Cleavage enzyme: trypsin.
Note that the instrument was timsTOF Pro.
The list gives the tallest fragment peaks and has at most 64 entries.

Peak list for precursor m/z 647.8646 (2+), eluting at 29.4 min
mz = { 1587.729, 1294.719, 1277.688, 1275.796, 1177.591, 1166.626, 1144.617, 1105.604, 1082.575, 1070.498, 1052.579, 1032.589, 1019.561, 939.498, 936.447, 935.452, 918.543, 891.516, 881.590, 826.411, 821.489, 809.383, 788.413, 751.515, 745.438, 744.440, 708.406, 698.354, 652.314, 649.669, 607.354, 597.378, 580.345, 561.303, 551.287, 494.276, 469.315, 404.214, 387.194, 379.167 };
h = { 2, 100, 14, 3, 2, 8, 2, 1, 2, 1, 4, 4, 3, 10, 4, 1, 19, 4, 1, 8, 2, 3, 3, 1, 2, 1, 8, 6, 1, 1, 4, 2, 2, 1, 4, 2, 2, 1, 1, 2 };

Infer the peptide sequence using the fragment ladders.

For precursor m/z 647.8646 and charge 2+: neutral mass 1293.715 Da.

The y series goes from the C-terminus, and its starting value is water plus a proton (19.018):
y? 404.214: +385.196 = an open gap
y? 551.287: +147.073 = F
y? 698.354: +147.067 = F
y? 826.411: +128.057 = Q
y? 939.498: +113.087 = L/I
y? 1052.579: +113.081 = L/I
y? 1166.626: +114.047 = N
Mass difference, last y ion to MH+: 128.10 = K

b series, read from the N-terminus, beginning at a proton (1.007):
b? 469.315: +468.308 = an open gap
b? 597.378: +128.063 = Q
b? 744.440: +147.062 = F
b? 891.516: +147.076 = F
b? 1019.561: +128.045 = Q
From the last b ion up to MH+ less water: 257.15 = tentatively E + K, or R + T, order unknown

These singly charged ions give only part of the sequence: KNLLQFFQ[257.15]. L = Leu or Ile.

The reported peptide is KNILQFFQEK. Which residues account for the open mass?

257.15 Da is EK, whose residues add up to 257.138.
Whole peptide: calculated 1293.708 Da, measured 1293.715.

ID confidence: very strong
Fragment matches:
387.19	y3-17
404.21	y3
469.32	b4
551.29	y4
580.35	b5-17
597.38	b5
698.35	y5
744.44	b6
809.38	y6-17
826.41	y6
891.52	b7
939.50	y7
1019.56	b8
1052.58	y8
1166.63	y9
1294.72	prec